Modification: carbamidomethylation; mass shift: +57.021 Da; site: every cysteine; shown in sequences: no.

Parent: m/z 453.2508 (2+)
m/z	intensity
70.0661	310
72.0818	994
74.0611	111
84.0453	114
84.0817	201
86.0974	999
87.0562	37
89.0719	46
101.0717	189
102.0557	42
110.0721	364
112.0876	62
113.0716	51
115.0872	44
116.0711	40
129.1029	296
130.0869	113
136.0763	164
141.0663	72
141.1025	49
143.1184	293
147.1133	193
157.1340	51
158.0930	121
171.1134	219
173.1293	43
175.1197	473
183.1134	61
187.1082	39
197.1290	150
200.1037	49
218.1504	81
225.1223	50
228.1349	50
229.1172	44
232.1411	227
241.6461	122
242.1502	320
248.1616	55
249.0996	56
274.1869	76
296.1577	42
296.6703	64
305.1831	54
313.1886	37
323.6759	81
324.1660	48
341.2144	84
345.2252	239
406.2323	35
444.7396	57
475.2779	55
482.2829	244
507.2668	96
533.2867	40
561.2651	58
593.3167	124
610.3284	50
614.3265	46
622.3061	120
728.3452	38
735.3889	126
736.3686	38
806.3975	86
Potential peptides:
  VALDTSATK - secure
Elemental formula: C38H68N10O15
Calculated mass: 904.4866 Da
Precursor error: +0.5 ppm
Species: Streptomyces rimosus
Fragment matches: 72.08 = imm. V | 74.06 = imm. T | 84.08 = imm. K-NH3 | 86.10 = imm. L/I | 129.10 = y1-H2O+ | 130.09 = y1-NH3+ | 143.12 = a2+ | 147.11 = y1+ | 171.11 = b2+ | 248.16 = y2+ | 406.23 = y4+ | 444.74 = prec-NH3++ | 622.31 = y6+ | 735.39 = y7+

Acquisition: The sample was taken from Streptomyces rimosus subsp. rimosus. The sample: material: cells. Cleaved with trypsin. Which instrument? Q Exactive HF. Multiply charged fragments may be listed at their singly charged m/z, since the data were charge-deconvoluted.